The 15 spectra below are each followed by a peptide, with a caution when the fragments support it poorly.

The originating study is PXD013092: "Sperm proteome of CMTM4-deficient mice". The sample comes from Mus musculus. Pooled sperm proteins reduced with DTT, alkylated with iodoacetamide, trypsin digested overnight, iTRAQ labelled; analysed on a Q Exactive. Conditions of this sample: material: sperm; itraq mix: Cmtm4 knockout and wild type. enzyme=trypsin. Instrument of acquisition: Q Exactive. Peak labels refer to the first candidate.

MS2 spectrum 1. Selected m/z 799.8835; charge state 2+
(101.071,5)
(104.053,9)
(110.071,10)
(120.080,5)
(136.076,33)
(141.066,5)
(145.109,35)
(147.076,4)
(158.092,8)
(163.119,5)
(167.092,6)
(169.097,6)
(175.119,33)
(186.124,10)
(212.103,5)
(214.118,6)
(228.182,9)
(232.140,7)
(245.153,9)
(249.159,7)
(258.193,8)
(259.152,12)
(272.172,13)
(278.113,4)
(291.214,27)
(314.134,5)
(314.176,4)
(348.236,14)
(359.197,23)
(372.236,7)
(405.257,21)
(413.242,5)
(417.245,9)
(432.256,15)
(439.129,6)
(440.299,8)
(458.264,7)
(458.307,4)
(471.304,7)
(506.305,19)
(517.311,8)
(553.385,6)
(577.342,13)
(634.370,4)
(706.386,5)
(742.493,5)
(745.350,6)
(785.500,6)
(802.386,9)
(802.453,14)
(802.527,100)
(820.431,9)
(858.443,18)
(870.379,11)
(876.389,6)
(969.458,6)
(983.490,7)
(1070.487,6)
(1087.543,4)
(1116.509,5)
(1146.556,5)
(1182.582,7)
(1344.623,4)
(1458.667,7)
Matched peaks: no ion series assigned
Likeliest peptide: unknown

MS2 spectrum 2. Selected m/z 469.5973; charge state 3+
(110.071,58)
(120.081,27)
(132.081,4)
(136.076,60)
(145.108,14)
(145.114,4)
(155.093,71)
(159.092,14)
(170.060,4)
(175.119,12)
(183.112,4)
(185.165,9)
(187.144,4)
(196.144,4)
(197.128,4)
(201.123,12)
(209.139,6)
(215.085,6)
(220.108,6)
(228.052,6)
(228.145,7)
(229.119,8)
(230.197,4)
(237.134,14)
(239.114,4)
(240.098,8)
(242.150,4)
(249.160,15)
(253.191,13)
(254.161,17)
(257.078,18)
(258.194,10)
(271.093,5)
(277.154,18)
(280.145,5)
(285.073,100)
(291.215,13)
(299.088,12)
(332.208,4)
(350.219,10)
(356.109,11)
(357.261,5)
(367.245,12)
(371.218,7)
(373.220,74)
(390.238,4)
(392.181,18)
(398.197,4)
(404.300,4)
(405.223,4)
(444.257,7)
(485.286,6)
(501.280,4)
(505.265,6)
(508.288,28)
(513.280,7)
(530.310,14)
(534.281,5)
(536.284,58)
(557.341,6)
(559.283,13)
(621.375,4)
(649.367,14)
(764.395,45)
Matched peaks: no ion series assigned
Likeliest peptide: unknown

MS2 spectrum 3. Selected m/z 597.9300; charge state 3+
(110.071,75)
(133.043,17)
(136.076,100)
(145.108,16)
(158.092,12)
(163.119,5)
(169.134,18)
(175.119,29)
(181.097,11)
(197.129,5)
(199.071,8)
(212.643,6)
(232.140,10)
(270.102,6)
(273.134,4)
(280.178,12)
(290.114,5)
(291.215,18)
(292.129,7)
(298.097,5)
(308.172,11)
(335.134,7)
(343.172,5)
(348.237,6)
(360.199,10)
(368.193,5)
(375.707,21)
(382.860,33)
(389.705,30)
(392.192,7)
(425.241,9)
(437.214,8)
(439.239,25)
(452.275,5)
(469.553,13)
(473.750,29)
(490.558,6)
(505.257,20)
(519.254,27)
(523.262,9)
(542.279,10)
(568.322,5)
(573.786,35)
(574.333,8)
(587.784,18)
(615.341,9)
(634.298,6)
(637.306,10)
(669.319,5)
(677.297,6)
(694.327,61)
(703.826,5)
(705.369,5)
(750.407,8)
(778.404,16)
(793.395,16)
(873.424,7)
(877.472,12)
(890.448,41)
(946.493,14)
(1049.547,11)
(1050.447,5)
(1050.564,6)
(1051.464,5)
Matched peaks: no ion series assigned
Likeliest peptide: unknown

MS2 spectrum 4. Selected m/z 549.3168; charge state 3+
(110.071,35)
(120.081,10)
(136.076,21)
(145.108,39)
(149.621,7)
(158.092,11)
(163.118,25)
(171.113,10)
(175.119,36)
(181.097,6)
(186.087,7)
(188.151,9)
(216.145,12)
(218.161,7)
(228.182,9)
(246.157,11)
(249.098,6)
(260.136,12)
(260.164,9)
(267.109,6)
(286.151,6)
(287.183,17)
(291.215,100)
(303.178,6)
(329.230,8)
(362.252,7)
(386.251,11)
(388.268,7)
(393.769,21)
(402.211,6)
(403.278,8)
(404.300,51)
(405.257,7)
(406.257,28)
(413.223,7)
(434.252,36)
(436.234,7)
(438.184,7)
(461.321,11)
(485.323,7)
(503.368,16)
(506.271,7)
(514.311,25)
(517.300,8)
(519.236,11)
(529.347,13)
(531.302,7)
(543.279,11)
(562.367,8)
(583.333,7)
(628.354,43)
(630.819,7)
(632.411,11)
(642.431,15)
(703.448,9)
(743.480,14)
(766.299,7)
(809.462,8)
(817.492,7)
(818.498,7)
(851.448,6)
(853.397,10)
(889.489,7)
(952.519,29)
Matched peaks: no ion series assigned
Likeliest peptide: none found

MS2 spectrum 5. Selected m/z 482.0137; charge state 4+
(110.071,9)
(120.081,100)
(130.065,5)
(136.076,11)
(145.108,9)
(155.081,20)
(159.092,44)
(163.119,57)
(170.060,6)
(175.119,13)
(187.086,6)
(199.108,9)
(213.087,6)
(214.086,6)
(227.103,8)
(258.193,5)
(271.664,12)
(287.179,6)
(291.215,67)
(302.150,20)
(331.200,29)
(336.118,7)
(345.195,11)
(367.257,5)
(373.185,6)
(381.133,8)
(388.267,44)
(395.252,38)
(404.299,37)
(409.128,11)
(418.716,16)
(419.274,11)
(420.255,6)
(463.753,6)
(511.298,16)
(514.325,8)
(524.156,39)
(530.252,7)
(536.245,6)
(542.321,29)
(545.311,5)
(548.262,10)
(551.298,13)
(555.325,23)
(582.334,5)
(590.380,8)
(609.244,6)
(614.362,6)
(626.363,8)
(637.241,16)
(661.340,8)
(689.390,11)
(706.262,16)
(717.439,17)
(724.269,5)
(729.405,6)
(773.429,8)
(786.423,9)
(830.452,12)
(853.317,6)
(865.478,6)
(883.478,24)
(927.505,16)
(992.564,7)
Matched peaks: no ion series assigned
Likeliest peptide: not identified

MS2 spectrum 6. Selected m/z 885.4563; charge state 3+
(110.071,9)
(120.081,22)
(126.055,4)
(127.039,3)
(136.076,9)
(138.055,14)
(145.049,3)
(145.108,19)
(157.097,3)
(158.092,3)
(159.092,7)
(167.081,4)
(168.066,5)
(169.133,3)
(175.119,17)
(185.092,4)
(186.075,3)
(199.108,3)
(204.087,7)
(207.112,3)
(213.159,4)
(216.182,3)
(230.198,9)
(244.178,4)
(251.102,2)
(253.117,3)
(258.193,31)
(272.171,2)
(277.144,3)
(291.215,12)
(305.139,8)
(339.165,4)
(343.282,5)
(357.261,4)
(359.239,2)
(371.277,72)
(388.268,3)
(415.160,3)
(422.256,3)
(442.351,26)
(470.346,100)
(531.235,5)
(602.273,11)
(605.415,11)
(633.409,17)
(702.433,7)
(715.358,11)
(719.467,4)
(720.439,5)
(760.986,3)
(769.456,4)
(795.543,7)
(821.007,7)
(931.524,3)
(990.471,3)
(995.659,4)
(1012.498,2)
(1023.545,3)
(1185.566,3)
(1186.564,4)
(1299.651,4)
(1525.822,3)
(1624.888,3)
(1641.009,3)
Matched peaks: no ion series assigned
Likeliest peptide: no confident match

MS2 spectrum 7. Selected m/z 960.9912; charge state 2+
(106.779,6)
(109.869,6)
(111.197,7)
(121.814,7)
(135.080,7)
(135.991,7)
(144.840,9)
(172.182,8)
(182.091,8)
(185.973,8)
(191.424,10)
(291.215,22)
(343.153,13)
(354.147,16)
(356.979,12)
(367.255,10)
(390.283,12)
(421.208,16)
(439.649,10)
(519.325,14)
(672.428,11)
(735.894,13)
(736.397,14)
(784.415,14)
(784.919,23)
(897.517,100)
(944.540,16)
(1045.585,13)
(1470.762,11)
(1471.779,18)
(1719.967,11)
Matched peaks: no ion series assigned
Likeliest peptide: unassigned

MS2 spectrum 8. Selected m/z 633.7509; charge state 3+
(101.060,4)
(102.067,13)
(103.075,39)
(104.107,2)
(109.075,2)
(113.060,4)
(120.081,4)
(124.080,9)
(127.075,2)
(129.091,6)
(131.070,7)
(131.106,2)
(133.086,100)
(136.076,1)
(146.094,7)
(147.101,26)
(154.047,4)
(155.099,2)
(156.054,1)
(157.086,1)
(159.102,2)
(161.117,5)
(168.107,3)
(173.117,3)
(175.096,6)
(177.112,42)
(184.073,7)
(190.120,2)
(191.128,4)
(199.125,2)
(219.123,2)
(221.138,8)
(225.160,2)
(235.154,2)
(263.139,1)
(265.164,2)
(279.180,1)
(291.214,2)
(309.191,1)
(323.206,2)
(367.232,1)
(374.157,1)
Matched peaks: no ion series assigned
Likeliest peptide: none found

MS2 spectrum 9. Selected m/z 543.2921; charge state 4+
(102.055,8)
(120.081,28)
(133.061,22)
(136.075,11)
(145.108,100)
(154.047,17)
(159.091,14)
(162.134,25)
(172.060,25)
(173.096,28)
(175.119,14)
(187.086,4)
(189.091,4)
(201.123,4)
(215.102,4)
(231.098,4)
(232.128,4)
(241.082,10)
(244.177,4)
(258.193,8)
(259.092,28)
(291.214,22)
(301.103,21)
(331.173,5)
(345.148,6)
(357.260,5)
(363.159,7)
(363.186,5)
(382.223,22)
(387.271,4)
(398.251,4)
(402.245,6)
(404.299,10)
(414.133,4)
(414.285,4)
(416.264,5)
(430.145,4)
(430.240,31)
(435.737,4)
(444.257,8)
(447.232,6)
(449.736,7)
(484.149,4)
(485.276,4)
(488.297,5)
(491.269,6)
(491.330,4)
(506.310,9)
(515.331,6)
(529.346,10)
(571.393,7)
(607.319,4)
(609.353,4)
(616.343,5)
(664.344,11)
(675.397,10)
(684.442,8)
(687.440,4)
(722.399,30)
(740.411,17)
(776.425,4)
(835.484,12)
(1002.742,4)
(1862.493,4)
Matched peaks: no ion series assigned
Likeliest peptide: no confident match

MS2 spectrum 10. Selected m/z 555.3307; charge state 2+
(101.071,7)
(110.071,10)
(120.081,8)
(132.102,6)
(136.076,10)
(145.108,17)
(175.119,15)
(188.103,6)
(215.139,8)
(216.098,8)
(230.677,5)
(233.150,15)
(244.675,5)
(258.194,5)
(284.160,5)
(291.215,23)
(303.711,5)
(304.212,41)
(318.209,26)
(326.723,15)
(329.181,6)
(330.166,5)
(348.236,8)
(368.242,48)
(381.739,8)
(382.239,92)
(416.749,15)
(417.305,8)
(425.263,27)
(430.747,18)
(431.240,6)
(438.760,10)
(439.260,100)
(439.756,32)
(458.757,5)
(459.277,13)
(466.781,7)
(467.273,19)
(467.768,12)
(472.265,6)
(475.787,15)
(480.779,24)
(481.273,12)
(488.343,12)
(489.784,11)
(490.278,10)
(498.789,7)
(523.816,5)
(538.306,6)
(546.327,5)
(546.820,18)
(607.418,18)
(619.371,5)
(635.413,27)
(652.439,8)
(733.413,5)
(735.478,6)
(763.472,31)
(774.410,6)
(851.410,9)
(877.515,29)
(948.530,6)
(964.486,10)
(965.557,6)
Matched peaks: no ion series assigned
Likeliest peptide: unassigned

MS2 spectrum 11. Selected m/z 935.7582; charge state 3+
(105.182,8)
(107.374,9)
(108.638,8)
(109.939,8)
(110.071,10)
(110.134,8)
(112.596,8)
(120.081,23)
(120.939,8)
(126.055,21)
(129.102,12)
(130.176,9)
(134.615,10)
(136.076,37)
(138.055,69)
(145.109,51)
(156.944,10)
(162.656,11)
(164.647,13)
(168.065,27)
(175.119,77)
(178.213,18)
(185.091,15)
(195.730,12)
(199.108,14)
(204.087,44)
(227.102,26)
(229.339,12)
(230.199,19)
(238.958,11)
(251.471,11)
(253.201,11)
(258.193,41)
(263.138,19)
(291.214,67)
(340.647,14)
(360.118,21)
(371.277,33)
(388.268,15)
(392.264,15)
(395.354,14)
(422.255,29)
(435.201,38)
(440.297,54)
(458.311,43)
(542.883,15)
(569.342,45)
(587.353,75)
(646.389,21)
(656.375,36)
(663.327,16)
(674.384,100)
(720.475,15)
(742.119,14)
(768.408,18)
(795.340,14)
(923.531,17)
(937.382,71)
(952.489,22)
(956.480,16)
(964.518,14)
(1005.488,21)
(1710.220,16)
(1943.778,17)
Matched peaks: no ion series assigned
Likeliest peptide: no peptide assigned

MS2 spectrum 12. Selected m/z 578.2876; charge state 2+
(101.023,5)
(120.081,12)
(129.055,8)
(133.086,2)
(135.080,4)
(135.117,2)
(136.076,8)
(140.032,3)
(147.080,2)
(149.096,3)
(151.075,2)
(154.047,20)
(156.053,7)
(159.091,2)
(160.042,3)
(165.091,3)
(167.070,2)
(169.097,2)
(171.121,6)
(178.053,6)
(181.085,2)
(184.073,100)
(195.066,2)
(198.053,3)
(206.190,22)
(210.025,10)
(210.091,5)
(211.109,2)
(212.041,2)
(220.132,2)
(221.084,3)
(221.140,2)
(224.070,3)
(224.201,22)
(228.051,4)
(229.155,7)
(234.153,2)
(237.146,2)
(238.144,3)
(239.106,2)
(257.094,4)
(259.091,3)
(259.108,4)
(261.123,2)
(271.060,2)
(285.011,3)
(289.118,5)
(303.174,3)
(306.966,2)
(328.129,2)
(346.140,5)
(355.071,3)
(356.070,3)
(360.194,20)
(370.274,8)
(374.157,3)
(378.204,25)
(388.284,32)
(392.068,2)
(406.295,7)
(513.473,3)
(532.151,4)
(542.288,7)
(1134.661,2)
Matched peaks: no ion series assigned
Likeliest peptide: no peptide assigned

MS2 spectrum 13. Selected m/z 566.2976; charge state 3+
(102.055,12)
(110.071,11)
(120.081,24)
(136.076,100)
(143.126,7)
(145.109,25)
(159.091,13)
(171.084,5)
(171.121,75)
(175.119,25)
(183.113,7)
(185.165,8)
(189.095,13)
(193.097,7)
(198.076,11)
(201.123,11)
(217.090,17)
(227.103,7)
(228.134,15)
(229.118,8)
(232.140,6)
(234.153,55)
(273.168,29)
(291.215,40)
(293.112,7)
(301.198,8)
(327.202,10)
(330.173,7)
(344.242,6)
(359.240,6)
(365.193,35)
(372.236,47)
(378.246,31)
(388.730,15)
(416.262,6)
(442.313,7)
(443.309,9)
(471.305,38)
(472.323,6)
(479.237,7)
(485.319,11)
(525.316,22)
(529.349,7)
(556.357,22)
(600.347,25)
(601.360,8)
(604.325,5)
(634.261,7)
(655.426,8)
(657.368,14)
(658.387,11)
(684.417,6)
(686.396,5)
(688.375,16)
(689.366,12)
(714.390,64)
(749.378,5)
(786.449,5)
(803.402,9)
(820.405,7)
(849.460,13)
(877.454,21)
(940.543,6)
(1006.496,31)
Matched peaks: no ion series assigned
Likeliest peptide: none found

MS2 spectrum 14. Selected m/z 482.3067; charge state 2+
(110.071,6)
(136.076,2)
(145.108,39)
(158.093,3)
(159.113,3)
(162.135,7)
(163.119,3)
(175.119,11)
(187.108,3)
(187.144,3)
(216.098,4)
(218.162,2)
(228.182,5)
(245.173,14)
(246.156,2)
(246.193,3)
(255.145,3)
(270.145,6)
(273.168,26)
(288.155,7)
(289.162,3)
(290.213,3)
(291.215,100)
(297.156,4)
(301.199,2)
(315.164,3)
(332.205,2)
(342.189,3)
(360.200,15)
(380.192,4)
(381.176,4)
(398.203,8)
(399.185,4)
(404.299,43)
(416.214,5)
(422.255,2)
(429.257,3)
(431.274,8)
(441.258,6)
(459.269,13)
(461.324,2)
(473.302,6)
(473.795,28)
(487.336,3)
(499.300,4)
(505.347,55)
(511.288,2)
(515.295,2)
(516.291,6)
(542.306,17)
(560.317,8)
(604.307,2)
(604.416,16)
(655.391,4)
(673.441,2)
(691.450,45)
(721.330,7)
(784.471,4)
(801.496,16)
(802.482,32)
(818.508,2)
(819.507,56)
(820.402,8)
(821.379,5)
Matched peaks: no ion series assigned
Likeliest peptide: no peptide assigned

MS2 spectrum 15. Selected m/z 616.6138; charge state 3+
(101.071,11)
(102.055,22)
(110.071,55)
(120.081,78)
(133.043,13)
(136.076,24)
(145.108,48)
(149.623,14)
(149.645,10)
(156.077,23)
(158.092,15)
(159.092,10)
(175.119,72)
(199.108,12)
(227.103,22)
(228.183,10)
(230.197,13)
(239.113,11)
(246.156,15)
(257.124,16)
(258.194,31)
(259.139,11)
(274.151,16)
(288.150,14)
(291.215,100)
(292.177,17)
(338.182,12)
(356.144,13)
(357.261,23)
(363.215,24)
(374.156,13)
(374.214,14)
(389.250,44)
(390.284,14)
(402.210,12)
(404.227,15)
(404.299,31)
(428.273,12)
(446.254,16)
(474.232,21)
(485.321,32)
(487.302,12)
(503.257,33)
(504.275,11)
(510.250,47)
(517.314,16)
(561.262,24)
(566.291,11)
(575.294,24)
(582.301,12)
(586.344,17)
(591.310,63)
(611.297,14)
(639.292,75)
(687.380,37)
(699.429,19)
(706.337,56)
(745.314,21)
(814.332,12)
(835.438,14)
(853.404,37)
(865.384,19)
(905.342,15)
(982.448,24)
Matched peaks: no ion series assigned
Likeliest peptide: not identified